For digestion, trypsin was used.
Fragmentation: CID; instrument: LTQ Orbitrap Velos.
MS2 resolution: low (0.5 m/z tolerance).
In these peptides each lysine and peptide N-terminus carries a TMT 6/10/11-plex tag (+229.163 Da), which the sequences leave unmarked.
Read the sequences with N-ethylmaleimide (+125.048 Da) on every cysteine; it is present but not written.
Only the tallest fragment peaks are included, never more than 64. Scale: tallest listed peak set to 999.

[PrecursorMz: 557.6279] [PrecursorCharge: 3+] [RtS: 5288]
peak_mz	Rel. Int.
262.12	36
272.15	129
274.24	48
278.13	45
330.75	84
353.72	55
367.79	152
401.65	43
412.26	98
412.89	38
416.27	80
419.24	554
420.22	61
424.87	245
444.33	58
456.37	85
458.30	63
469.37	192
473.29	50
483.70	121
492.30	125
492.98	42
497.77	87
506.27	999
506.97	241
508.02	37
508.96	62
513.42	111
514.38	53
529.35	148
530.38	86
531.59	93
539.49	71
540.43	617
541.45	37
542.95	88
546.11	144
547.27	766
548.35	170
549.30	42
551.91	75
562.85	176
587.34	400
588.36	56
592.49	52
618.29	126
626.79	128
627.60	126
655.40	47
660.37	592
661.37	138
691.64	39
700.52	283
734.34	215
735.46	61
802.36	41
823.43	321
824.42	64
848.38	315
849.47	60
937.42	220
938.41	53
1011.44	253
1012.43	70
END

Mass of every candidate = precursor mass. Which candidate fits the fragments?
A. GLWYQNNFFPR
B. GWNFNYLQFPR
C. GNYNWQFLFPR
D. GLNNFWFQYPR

B

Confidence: very strong
Ion assignments: 506.27 = b6(2+), 547.27 = y4, 660.37 = y5, 419.24 = y3, 587.34 = b3, 823.43 = y6, 848.38 = b5, 700.52 = b9(2+), 1011.44 = b6, 424.87 = b5(2+), 937.42 = y7, 734.34 = b4, 469.37 = y7(2+), 562.85 = b7(2+), 548.35 = y4 isotope, 367.79 = b4(2+), 529.35 = y4-H2O, 661.37 = y5 isotope, 272.15 = y2, 626.79 = b8(2+), 412.26 = y6(2+), 542.95 = y8(2+), 330.75 = y5(2+), 1012.43 = b6 isotope, 824.42 = y6 isotope, 420.22 = y3 isotope, 735.46 = b4 isotope, 849.47 = b5 isotope, 588.36 = b3 isotope, 938.41 = y7 isotope, 473.29 = b2, 274.24 = y4(2+)